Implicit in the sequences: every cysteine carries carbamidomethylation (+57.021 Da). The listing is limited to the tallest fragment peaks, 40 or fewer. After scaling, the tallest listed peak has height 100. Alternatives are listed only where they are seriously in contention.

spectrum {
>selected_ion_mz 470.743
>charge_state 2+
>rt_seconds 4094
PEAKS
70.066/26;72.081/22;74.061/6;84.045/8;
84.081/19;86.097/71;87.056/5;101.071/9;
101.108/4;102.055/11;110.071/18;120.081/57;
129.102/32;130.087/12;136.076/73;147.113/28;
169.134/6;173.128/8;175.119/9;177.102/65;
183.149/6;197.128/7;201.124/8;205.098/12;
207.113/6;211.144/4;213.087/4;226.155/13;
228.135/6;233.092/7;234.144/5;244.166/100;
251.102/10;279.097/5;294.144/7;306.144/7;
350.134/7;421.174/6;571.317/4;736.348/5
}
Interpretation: YDYAALPK
Certainty: 90%
PTMs: none
Chemical formula: C45H65N9O13
Cleavages seen: 3 of 7
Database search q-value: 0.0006
Residues whose order the peaks leave open: Y1-D2, Y3-L6
Assignments: 147.113 is y1; 244.166 is y2; 279.097 is b2; 129.102 is y1-H2O; 130.087 is y1-NH3; 226.155 is y2-H2O; 251.102 is a2; 183.149 is internal-LP-CO; 211.144 is internal-LP; 306.144 is internal-YAA; 350.134 is internal-DYA; 421.174 is internal-DYAA; 70.066 is imm P; 84.081 is imm K-NH3; 86.097 is imm L/I; 101.108 is imm K; 136.076 is imm Y

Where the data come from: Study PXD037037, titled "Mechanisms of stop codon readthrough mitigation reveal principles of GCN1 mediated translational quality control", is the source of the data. Species listed for the study: Caenorhabditis elegans and Homo sapiens. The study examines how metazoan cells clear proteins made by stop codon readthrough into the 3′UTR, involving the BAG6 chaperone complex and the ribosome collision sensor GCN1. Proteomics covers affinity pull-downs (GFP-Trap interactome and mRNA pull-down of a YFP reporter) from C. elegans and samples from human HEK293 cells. Protein digestion was performed with trypsin. Setup: Q Exactive HF, HCD.